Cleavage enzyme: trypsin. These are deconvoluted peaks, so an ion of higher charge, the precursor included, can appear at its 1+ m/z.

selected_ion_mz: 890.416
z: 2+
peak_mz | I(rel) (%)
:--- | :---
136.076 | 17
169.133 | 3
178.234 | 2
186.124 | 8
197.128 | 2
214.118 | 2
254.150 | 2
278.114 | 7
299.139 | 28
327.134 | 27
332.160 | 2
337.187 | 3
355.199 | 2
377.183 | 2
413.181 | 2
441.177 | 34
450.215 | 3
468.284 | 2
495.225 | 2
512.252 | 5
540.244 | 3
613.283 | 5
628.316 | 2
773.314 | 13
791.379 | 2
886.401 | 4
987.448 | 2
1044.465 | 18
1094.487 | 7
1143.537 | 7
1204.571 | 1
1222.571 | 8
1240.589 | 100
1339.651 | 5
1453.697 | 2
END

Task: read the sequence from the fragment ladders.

In neutral form, the 2+ precursor at m/z 890.416 has a mass of 1778.817 Da.

Series: y; read from: C-terminus; start: water plus a proton (19.018):
y(n) 450.215: +431.197 = residues not identified by this step
y(n) 613.283: +163.068 = Y
y(n) 773.314: +160.031 = C(+57.02)
y(n) 886.401: +113.087 = L/I
y(n) 987.448: +101.047 = T
y(n) 1044.465: +57.017 = G
y(n) 1143.537: +99.072 = V
y(n) 1240.589: +97.052 = P
y(n) 1339.651: +99.062 = V
y(n) 1453.697: +114.046 = N
MH+ exceeds the last y ion by 326.13, corresponding to maybe Y + Y

b series from the N-terminal end, starting value H+ (1.007):
b2 327.134: +326.127 = maybe Y + Y
b3 441.177: +114.043 = N
b4 540.244: +99.067 = V

Together the steps give [326.127 Da]NVPVGTLC[+57.0215]Y[431.197 Da], with each open stretch written as its mass. Leu and Ile weigh the same, so both are written L.

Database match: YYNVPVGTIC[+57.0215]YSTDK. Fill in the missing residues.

The gap of 326.127 is YY, calculated 326.127.
The gap of 431.197 is STDK, calculated 431.202.
The whole peptide comes to 1778.819 Da, against 1778.817 measured.

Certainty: 0.99
Fragment matches:
1240.589 y_11
441.177 b_3
299.139 a_2
327.134 b_2
1044.465 y_9
136.076 imm(Y)
773.314 y_6
1222.571 y_11-H2O
186.124 NV-CO internal
1143.537 y_10
278.114 YN internal
512.252 a_4
613.283 y_5
1339.651 y_12
886.401 y_7
540.244 b_4
169.133 VP-CO internal
450.215 y_4
1453.697 y_13
468.284 PVGTI internal
628.316 PVGTIC[+57.0215] internal
214.118 NV internal
987.448 y_8
413.181 a_3
254.150 PVG internal
355.199 PVGT internal
377.183 YNV internal
197.128 VP internal